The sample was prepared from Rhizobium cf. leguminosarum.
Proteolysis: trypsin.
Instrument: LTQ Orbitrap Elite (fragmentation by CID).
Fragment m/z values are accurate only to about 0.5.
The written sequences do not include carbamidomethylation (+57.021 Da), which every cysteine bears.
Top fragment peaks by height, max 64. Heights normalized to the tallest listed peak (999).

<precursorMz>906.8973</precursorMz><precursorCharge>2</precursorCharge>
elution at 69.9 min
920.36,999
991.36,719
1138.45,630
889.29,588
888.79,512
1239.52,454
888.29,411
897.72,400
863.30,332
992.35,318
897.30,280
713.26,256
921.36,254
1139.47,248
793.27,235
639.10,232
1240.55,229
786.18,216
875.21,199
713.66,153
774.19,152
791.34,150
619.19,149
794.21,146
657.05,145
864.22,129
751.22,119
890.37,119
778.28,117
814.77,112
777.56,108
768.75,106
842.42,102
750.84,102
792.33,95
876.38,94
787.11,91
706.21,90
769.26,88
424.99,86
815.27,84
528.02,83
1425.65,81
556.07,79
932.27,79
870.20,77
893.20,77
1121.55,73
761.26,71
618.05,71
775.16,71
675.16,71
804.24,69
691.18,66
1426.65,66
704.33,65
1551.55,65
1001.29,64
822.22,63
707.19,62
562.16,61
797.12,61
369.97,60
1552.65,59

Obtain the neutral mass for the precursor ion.
Neutral mass = 2 × (m/z − 1.00728) = 1811.780 Da.

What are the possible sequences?
EEEWTFAGPFGHYDK
Match confidence: high, 99%

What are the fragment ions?
369.97 b3-H2O, 424.99 y3, 556.07 b4-H2O, 562.16 y4, 619.19 y5, 657.05 b5-H2O, 675.16 b5, 704.33 y12-H2O 2+, 713.26 y12 2+, 768.75 y13-H2O 2+, 778.28 y13 2+, 804.24 b6-H2O, 822.22 b6, 842.42 y14 2+, 863.30 y7, 864.22 y7 isotope, 875.21 b7-H2O, 876.38 b7-H2O isotope, 893.20 b7, 897.72 precursor-H2O 2+, 920.36 y8, 921.36 y8 isotope, 932.27 b8-H2O, 991.36 y9, 992.35 y9 isotope, 1121.55 y10-NH3, 1138.45 y10, 1139.47 y10 isotope, 1239.52 y11, 1240.55 y11 isotope, 1425.65 y12, 1426.65 y12 isotope, 1551.55 b13, 1552.65 b13 isotope

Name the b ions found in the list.
b5, b6, b7 and b13.

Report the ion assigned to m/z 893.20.
Ion b7 is the peak at m/z 893.20: the first 7 residues (EEEWTFA), charge 1+.

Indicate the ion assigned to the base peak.
m/z 920.36 is identified as y8, representing the last 8 residues (GPFGHYDK), charge 1+.

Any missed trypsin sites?
Missed sites: 0.